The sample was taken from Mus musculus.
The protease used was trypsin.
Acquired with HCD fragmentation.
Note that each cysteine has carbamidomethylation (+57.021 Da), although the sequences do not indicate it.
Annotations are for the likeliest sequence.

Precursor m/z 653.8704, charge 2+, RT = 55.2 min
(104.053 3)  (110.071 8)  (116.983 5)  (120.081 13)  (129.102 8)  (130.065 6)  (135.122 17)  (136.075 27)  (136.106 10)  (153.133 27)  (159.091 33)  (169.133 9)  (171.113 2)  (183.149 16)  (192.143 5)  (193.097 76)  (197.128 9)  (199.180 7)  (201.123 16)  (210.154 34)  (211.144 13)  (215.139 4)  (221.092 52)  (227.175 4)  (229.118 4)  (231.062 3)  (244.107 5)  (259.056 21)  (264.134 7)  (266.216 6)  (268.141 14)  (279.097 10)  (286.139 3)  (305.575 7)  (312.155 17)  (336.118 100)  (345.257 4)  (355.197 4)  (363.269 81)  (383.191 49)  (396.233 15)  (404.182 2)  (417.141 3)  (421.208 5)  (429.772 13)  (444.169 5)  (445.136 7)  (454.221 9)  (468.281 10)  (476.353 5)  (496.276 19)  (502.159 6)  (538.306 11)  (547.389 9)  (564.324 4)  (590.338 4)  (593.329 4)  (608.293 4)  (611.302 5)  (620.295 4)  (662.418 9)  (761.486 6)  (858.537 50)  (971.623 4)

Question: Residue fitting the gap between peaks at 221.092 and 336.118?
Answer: The difference is 115.026, which corresponds to aspartate (D), residue mass 115.027.

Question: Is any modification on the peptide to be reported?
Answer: Yes, this peptide carries a heavy SILAC label on K12.

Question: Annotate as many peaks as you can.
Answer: 153.13 y1 +K[Label:13C(6)] | 266.22 y2 +I | 363.27 y3 +P | 476.35 y4 +I | 547.39 y5 +A | 662.42 y6 +D | 761.49 y7 +V | 858.54 y8 +P | 429.77 y8^2 | 971.62 y9 +L | 221.09 b2 +GY | 336.12 b3 +D | 135.12 y1-H2O | 136.11 y1-NH3 | 345.26 y3-H2O | 193.10 a2 | 169.13 PV-CO internal | 183.15 LP-CO internal | 197.13 PV internal | 201.12 DL-CO internal | 211.14 LP internal | 229.12 DL internal | 279.10 YD internal | 286.14 VDA internal | 312.16 PVD internal | 383.19 PVDA internal | 496.28 PVDAI internal | 593.33 PVDAIP internal | 136.08 Imm-Y

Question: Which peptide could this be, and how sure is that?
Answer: GYDLPVDAIPIK[Label:13C(6)] (99%)

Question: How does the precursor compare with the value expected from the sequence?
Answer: Calculation gives m/z 653.8711, hence an error of -1.0 ppm.